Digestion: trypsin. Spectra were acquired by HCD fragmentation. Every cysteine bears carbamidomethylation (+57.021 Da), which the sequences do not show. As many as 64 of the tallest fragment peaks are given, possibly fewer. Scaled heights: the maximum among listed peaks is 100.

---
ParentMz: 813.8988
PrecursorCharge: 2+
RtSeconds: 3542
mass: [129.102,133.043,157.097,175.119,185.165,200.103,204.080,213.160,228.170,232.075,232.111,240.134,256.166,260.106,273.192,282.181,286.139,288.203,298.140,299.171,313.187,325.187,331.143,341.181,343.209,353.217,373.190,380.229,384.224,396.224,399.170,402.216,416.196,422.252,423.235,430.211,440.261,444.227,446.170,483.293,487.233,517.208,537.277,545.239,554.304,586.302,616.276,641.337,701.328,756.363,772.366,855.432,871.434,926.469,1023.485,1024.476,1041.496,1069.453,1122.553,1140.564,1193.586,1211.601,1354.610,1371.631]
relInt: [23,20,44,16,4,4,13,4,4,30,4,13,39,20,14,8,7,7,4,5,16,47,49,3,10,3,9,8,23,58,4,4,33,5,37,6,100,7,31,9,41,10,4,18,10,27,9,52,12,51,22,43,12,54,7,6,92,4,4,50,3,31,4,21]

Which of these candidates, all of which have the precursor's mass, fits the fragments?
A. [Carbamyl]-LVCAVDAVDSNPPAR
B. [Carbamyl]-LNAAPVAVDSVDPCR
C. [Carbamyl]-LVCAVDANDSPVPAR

A fits best.

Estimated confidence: 0.99
Assignments:
mz,ion
129.10,a1
133.04,Imm-C(cam)
157.10,b1
175.12,y1
204.08,int. CA-28
228.17,a2
232.08,int. CA
232.11,int. VC-28
256.17,b2
260.11,int. VC
286.14,int. AVD
331.14,int. VCA
343.21,y3
416.20,b3
422.25,y4-18
423.24,y4-17
430.21,int. VCAV
440.26,y4
446.17,int. CAVD
487.23,b4
537.28,y5-17
554.30,y5
586.30,b5
641.34,y6
701.33,b6
756.36,y7
772.37,b7
855.43,y8
871.43,b8
926.47,y9
1023.49,y10-18
1024.48,y10-17
1041.50,y10
1122.55,y11-18
1140.56,y11
1193.59,y12-18
1211.60,y12
1354.61,y13-17
1371.63,y13